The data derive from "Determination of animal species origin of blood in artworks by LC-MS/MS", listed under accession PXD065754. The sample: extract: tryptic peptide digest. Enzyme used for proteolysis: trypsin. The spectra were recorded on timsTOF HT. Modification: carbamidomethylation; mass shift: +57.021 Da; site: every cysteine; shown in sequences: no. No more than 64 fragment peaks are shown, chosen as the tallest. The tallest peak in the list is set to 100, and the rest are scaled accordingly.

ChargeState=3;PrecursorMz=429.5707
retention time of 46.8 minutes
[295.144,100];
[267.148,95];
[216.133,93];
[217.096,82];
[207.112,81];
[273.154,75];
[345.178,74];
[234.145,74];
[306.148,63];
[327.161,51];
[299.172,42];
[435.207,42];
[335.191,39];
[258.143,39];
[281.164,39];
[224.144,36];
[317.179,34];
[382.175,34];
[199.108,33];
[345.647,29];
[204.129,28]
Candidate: FFSAVSTVLTSK
Est. probability: 0.65
Also possible: another sequence or form (prob. 0.35)
Assigned peaks: y2-18 at 216.133; y2 at 234.145; int. SAV at 258.143; a2 at 267.148; b2 at 295.144; y3-18 at 317.179; y3 at 335.191; int. SAVS at 345.178; b3 at 382.175; b4-18 at 435.207